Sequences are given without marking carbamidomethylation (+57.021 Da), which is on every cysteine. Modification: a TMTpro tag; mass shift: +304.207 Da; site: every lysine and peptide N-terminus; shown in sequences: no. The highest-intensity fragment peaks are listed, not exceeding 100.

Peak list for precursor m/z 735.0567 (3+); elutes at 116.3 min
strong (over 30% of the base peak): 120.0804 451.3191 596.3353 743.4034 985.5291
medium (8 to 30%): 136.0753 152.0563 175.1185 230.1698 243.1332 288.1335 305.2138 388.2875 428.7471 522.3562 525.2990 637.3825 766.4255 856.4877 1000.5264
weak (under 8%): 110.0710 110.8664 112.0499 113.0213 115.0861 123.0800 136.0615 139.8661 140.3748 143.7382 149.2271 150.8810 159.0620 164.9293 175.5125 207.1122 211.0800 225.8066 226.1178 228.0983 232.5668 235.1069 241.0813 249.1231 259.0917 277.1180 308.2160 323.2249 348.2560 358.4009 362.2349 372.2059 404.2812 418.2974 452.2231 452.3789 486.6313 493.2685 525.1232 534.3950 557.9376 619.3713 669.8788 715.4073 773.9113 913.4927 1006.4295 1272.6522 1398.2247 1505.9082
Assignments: imm(F) = 120.0804; imm(Y) = 136.0753; YA-CO internal = 207.1122; YA internal = 235.1069; IE internal = 243.1332; EF-CO internal = 249.1231; EF internal = 277.1180; cleaved tag = 305.2138; b1 = 362.2349; y1 = 451.3191; y2 = 522.3562; b2 = 525.2990; b3 = 596.3353; y3-H2O = 619.3713; y3 = 637.3825; a4 = 715.4073; b4 = 743.4034; y4 = 766.4255; b5 = 856.4877; y5 = 913.4927; b6 = 985.5291; y6 = 1000.5264; b9-H2O = 1272.6522
Candidate: GYAFIEFASFEDAK
Estimated probability: 0.99
Modifications: only the fixed ones | Chemical formula: C92[13C]14H153N17[15N]4O29 | Monoisotopic mass: 2202.1494 Da | Precursor error: -0.5 ppm | Matched intensity: 69% | Bonds covered: 12 of 13 | Protein: Nucleolin (Ncl, P09405) | Position in protein: 525-538 | Neutral mass: 2202.148 Da

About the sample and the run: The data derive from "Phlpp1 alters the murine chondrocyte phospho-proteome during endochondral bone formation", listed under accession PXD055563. The sample originates from Mus musculus. Sample conditions: material: chondrocytes; extract: phosphopeptide enriched (Fe-NTA); fraction: 10. The sample was digested using trypsin. Measurements were performed with Orbitrap Fusion Lumos as the instrument.